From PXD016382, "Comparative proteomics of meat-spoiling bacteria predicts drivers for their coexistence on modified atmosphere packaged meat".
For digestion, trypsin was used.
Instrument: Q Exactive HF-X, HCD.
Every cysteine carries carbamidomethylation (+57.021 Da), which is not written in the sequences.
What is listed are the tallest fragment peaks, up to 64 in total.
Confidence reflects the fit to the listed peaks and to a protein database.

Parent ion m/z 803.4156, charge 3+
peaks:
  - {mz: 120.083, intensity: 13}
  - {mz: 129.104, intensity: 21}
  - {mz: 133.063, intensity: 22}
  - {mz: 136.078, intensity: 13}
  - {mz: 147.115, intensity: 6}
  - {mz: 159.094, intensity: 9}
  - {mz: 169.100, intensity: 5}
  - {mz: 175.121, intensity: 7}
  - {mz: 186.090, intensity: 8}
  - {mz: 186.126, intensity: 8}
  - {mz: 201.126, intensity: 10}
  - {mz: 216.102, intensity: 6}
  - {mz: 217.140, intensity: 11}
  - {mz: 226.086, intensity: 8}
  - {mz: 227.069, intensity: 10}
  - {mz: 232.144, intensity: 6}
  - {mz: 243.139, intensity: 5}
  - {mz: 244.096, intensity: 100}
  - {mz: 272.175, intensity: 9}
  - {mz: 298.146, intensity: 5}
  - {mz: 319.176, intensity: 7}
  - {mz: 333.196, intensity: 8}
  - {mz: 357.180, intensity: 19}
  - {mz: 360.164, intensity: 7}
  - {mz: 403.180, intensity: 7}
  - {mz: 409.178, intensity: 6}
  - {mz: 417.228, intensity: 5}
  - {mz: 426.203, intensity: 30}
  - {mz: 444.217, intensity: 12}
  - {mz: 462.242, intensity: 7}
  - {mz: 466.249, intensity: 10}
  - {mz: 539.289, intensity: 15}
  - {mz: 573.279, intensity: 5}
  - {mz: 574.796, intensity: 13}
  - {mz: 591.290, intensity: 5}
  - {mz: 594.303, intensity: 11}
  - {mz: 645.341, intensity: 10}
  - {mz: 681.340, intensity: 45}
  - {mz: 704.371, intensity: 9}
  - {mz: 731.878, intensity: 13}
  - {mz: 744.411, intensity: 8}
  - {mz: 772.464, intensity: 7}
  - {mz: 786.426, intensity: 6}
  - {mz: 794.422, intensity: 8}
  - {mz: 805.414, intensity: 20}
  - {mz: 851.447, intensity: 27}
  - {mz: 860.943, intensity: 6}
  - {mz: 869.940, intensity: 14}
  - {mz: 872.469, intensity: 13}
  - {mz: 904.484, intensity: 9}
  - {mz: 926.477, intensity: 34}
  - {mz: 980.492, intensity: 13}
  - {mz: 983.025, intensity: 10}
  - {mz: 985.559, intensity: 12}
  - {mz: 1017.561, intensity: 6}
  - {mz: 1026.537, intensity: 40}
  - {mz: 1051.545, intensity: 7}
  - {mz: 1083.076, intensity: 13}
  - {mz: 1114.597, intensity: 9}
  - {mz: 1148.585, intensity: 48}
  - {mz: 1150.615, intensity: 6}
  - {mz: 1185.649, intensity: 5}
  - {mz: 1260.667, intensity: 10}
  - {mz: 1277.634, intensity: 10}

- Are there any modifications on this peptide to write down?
  Nope.

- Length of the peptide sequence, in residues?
  Length: 22 residues.

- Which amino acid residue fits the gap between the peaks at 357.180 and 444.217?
  Spacing 87.037 -> serine (S), residue mass 87.032.

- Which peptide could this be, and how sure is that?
  DQISILEFGKEPAEGISQFSGR, 0.99

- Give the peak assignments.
  175.12: y1
232.14: y2
319.18: y3
466.25: y4
594.30: y5
681.34: y6
794.42: y7
851.45: y8
980.49: y9
1148.59: y11
574.80: y11++
1277.63: y12
731.88: y14++
805.41: y15++
869.94: y16++
926.48: y17++
983.03: y18++
1026.54: y19++
1083.08: y20++
244.10: b2
357.18: b3
444.22: b4
1260.67: b11
417.23: y8-H2O++
226.09: b2-H2O
227.07: b2-NH3
426.20: b4-H2O
539.29: b5-H2O
1114.60: b10-NH3
216.10: a2
169.10: int. PA
186.13: int. GK
201.13: int. IS
243.14: int. LE
298.15: int. EPA
333.20: int. FGK
462.24: int. EFGK
120.08: imm(F)

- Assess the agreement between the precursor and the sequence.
  The computed m/z is 803.4079; the error is therefore +9.5 ppm.

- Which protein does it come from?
  Toxic anion resistance protein (RAK27_13155, A0AAW9JS43, Carnobacterium maltaromaticum), residues 48 to 69.

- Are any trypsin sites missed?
  The number of missed sites is 1: after K10.